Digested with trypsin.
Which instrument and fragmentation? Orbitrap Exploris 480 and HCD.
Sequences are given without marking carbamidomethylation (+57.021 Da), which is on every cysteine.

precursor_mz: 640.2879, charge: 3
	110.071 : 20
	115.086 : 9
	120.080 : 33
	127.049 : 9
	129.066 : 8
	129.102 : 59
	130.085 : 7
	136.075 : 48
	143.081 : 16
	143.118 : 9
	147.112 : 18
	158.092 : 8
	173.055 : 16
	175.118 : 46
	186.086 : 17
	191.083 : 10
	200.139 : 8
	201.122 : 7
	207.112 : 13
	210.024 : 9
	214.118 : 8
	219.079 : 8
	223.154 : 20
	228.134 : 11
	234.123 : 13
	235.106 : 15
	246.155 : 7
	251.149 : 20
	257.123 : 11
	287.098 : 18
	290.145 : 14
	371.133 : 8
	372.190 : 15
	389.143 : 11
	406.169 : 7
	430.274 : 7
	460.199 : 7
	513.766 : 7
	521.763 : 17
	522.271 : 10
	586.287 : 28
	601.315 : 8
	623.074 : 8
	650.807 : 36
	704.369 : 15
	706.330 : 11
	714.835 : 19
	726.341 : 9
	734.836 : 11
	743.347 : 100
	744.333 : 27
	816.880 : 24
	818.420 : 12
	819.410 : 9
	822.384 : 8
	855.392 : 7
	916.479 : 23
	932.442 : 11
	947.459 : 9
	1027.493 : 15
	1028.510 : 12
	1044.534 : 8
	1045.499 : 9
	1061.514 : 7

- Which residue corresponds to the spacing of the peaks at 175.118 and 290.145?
  The difference is 115.027, which corresponds to aspartate (D), residue mass 115.027.

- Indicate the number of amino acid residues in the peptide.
  The peptide is 17 residues long.

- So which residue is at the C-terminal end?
  R, arginine.

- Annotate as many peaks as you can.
  - 743.347: y13++
- 175.118: y1
- 650.807: y11++
- 120.080: immonium F
- 586.287: y10++
- 816.880: y14++
- 714.835: y12++
- 287.098: b3
- 521.763: y9++
- 186.086: internal-GQ
- 173.055: b2
- 372.190: y6++
- 290.145: y2
- 734.836: y13-NH3++
- 158.092: y1-NH3
- 855.392: y7-NH3

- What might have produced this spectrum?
  GDNFGQEEAVEAPREDR (99%)

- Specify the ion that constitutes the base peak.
  It is y13++ at m/z 743.347: the last 13 residues (GQEEAVEAPREDR), charge 2+.

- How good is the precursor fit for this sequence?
  The calculated m/z is 640.2890, so the error is -1.8 ppm.

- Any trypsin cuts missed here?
  The sequence shows 1: after R14.

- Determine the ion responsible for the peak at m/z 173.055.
  mz=173.055; ion=b2; description=the first 2 residues (GD), charge 1+